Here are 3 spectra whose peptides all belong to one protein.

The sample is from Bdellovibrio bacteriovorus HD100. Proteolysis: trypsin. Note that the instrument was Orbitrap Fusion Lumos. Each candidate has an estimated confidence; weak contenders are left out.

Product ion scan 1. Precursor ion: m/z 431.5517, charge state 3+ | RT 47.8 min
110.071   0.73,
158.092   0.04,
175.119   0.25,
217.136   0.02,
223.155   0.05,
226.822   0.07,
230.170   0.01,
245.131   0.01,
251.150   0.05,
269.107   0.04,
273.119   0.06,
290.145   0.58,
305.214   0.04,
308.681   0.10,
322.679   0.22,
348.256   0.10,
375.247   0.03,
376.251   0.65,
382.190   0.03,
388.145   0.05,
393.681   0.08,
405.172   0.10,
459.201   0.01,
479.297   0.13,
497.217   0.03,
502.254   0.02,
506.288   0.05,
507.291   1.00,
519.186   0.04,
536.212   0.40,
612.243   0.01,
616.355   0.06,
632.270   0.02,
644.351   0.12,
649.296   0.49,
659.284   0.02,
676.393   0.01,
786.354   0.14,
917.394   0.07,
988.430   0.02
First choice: [TMTpro]-AMHLMDDR
Match probability: 99%
Alternative assignments: nothing close
Assigned peaks: y1 at 175.12, y2 at 290.15, y3 at 405.17, y4 at 536.21, y5 at 649.30, y6 at 786.35, y6++ at 393.68, y7 at 917.39, y7++ at 459.20, b1 at 376.25, b2 at 507.29, b3 at 644.35, b3++ at 322.68, b6++ at 502.25, y1-NH3 at 158.09, y2-NH3 at 273.12, y3-NH3 at 388.15, y4-NH3 at 519.19, y5-NH3 at 632.27, a1 at 348.26, a2 at 479.30, a3 at 616.36, internal LM-CO at 217.14, internal HL-CO at 223.16, internal LM at 245.13, internal HL at 251.15, internal MH at 269.11, internal MHL at 382.19, internal HLMD at 497.22, imm. H at 110.07, whole tag at 305.21

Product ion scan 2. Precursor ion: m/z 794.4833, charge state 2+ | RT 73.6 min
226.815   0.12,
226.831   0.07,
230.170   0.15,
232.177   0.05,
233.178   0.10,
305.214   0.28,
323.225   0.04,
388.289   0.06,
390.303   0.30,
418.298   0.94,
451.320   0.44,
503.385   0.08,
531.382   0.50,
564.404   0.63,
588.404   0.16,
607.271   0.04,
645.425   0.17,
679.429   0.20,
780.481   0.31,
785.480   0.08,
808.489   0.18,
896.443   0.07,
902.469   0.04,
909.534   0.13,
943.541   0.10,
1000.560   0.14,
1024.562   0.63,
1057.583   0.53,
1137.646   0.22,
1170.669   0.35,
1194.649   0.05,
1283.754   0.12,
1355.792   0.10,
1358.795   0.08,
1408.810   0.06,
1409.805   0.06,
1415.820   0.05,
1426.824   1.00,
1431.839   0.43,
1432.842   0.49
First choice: [TMTpro]-LIGGYTDLK[TMTpro]
Match probability: 99%
Alternative assignments: nothing close
Assigned peaks: y1 at 451.32, y2 at 564.40, y3 at 679.43, y4 at 780.48, y5 at 943.54, y6 at 1000.56, y7 at 1057.58, y8 at 1170.67, b1 at 418.30, b2 at 531.38, b3 at 588.40, b4 at 645.43, b5 at 808.49, b6 at 909.53, b7 at 1024.56, b8 at 1137.65, a1 at 390.30, a2 at 503.39, precursor-H2O++ at 785.48, whole tag at 305.21

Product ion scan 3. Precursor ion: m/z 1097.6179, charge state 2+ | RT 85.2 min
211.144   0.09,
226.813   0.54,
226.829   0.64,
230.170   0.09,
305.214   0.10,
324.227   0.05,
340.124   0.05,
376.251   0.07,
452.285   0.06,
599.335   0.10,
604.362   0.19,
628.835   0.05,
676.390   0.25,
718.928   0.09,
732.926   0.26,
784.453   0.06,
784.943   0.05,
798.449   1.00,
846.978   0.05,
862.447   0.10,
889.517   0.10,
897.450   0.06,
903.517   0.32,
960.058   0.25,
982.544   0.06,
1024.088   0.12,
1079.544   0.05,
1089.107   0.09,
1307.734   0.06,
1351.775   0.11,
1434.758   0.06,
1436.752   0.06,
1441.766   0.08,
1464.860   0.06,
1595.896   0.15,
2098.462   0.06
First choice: [TMTpro]-ALDEEGK[TMTpro]LMPLLQE
Match probability: 99%
Alternative assignments: nothing close
Assigned peaks: y5 at 599.34, b1 at 376.25, b3 at 604.36, b5 at 862.45, b7 at 1351.78, b7++ at 676.39, b8 at 1464.86, b8++ at 732.93, b9 at 1595.90, b9++ at 798.45, b10++ at 846.98, b11++ at 903.52, b12++ at 960.06, b13++ at 1024.09, precursor-NH3++ at 1089.11, internal PL at 211.14, internal PLL at 324.23, internal PLLQ at 452.29, whole tag at 305.21

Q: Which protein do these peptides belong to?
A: Glutaredoxin (grxC, Q6MNE8).

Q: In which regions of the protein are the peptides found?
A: AMHLMDDR (32-39), LIGGYTDLK (76-84), ALDEEGKLMPLLQE (85-98).

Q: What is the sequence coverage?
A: 31/98 residues (32%).